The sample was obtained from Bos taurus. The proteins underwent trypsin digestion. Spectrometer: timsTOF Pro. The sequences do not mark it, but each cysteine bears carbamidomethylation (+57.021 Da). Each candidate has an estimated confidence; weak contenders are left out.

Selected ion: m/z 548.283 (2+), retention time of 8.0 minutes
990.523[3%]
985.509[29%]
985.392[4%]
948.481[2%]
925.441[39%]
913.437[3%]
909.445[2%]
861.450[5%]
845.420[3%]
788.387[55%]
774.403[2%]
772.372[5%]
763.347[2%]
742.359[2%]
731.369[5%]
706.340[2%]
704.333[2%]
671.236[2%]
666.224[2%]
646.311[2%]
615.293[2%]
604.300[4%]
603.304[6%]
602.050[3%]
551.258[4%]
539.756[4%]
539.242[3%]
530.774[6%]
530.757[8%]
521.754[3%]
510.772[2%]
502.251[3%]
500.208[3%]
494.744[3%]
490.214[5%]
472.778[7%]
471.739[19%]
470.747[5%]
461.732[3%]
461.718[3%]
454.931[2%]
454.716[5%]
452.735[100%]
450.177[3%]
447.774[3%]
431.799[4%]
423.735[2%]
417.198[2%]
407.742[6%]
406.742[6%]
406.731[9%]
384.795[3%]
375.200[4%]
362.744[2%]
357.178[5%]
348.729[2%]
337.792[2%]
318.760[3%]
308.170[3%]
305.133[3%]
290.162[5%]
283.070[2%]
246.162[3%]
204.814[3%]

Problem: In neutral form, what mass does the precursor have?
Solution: By the relation M = (m/z − 1.00728) × 2, M is 1094.551 Da.

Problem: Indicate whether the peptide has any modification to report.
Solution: No, none.

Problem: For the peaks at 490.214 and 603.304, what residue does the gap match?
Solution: The gap equals 113.090 and corresponds to leucine or isoleucine (L/I), which has a residue mass of 113.084.

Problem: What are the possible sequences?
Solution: GLHGQLDEAR - confident, 99%

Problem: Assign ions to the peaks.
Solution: 290.162 -> b3-H2O, 308.170 -> b3, 357.178 -> y6-H2O++, 375.200 -> y3, 417.198 -> b8-NH3++, 454.716 -> y8-NH3++, 490.214 -> y4, 510.772 -> y9-H2O++, 539.756 -> p-NH3++, 603.304 -> y5, 704.333 -> b7-NH3, 731.369 -> y6, 788.387 -> y7, 925.441 -> y8

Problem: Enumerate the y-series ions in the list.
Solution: y3, y4, y5, y6, y7 and y8.

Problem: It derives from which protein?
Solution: Ribosome binding protein 1 (RRBP1, F1MDC1), residues 1090 to 1099.

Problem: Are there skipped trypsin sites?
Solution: Zero.

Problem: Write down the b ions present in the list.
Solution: b3.